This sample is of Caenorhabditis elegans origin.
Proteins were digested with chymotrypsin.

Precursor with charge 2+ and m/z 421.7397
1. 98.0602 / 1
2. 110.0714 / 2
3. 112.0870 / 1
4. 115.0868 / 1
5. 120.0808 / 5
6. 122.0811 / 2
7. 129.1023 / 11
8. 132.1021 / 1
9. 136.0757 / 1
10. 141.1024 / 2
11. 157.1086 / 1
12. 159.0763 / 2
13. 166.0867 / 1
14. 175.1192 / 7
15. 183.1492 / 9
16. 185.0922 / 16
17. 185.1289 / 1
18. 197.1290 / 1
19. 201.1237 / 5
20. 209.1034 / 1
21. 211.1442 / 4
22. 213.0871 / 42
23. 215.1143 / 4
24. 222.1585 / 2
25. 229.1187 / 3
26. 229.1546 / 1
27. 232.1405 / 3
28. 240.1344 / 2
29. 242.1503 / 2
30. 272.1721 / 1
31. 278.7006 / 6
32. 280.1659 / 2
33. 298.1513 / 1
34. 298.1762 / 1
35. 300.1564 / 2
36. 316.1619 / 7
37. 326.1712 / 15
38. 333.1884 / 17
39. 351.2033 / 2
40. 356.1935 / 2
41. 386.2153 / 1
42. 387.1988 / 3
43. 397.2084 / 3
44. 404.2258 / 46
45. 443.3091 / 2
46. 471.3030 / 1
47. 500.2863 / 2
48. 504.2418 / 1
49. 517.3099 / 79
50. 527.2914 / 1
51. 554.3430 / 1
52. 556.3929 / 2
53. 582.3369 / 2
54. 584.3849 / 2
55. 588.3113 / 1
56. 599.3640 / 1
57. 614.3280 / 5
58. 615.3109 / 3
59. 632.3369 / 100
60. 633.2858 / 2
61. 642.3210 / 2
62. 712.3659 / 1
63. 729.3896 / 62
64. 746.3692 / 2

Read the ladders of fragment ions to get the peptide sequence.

The neutral mass of the precursor (m/z 421.7397, 2+) is 841.465 Da.

y series from the C-terminal end, starting value H2O + H+ (19.018):
y1 175.1192: +156.1014 = R
y2 232.1405: +57.0213 = G
y3 333.1884: +101.0479 = T
y4 404.2258: +71.0374 = A
y5 517.3099: +113.0841 = L/I
y6 632.3369: +115.0270 = D
y7 729.3896: +97.0527 = P
Mass difference, last y ion to MH+: 113.08 = L/I

The b series goes from the N-terminus, and its starting value is a proton (1.007):
b2 211.1442: +210.1369 = maybe L/I + P; order not shown
b3 326.1712: +115.0270 = D

The peptide in the match is LPDLATGR, at 841.466 Da by calculation. These steps cannot tell L from I.

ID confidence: very high, 99%
Ions assigned: 632.3369 [y6] | 517.3099 [y5] | 729.3896 [y7] | 404.2258 [y4] | 213.0871 [int PD] | 333.1884 [y3] | 185.0922 [int PD-CO] | 326.1712 [b3] | 183.1492 [a2] | 175.1192 [y1] | 316.1619 [y3-NH3] | 201.1237 [int DL-CO] | 614.3280 [y6-H2O] | 211.1442 [b2] | 215.1143 [y2-NH3] | 387.1988 [y4-NH3] | 615.3109 [y6-NH3] | 229.1187 [int DL] | 397.2084 [int PDLA] | 232.1405 [y2] | 500.2863 [y5-NH3] | 300.1564 [int DLA] | 159.0763 [int TG] | 356.1935 [y7-H2O²⁺] | 112.0870 [imm(R-NH3)] | 386.2153 [y4-H2O] | 185.1289 [int LA] | 712.3659 [y7-NH3] | 157.1086 [y1-H2O] | 298.1762 [a3]